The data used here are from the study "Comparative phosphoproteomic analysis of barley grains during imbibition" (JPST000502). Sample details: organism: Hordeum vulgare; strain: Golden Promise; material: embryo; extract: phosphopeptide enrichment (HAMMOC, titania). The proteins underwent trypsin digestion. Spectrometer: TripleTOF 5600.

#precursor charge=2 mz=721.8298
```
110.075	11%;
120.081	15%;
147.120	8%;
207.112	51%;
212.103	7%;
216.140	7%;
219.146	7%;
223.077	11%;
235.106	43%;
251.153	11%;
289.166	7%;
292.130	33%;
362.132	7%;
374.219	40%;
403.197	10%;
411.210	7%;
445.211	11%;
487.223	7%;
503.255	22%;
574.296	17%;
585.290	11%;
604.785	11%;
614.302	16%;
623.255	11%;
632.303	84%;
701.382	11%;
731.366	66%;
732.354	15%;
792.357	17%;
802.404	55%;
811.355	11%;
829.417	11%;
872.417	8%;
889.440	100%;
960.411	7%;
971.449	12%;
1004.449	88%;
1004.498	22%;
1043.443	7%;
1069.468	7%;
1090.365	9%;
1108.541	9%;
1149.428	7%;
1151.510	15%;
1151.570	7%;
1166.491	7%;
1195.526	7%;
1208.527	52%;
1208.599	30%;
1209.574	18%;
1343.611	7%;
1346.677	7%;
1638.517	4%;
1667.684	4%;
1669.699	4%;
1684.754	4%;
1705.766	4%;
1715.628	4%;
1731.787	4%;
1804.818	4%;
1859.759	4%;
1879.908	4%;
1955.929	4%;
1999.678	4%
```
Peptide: SFGFDSAVEEAQR, probability 0.99
Chemical formula: C62H91N17O23; Monoisotopic mass: 1441.6474 Da; Mass error: -1.6 ppm; Explained intensity: 59%; Neutral mass: 1441.645 Da; Residues the ladder does not order: S1-F2, A11-R13
Assignments: 120.081 (imm(F)), 207.112 (a2+), 235.106 (b2+), 292.130 (b3+), 374.219 (y3+), 503.255 (y4+), 604.785 (y11++), 623.255 (b6-H2O+), 632.303 (y5+), 731.366 (y6+), 802.404 (y7+), 811.355 (b8+), 872.417 (y8-NH3+), 889.440 (y8+), 1004.449 (y9+), 1069.468 (b10+), 1151.510 (y10+)